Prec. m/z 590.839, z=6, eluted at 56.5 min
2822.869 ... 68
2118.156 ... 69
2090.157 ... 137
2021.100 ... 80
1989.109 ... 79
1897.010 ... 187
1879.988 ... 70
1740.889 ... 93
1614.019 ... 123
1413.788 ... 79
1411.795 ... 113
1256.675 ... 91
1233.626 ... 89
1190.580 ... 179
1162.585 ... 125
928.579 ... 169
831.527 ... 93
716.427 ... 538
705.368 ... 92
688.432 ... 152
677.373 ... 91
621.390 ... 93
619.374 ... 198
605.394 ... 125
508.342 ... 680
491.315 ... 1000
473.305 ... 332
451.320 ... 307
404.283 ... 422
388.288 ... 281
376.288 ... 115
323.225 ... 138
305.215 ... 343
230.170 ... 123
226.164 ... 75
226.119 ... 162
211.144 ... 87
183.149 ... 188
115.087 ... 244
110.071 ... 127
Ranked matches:
#1 [+304.2071]-VSPQPPLSTK[+304.2071]PSTAEPRPPAGEAQGK[+304.2071] | 0.90
PTMs: a TMTpro tag on the N-terminus, a TMTpro tag on K10 and a TMTpro tag on K26; Chemical formula: C138[13C]21H262N36[15N]6O47; Monoisotopic mass: 3538.9929 Da; Source protein: Protein bassoon (Bsn, O88778); Protein's organism: Rattus norvegicus; Observed mass: 3538.990 Da
Assignments: 451.320 y1 | 226.164 y1^2 | 508.342 y2 | 1411.795 y11 | 1897.010 y16 | 404.283 b1 | 491.315 b2 | 716.427 b4 | 619.374 y3-NH3 | 1879.988 y16-NH3 | 473.305 b2-H2O | 376.288 a1 | 688.432 a4 | 183.149 int PL-CO | 211.144 int PL | 226.119 int PQ | 621.390 int STK[+304.2071] | 831.527 int PLSTK[+304.2071] | 928.579 int PPLSTK[+304.2071] | 305.215 tag ion

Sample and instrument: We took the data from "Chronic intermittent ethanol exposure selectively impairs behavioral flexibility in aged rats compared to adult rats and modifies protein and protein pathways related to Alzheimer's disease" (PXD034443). The analysed material came from Rattus norvegicus. Enzyme used for proteolysis: trypsin. Spectra from Q Exactive HF.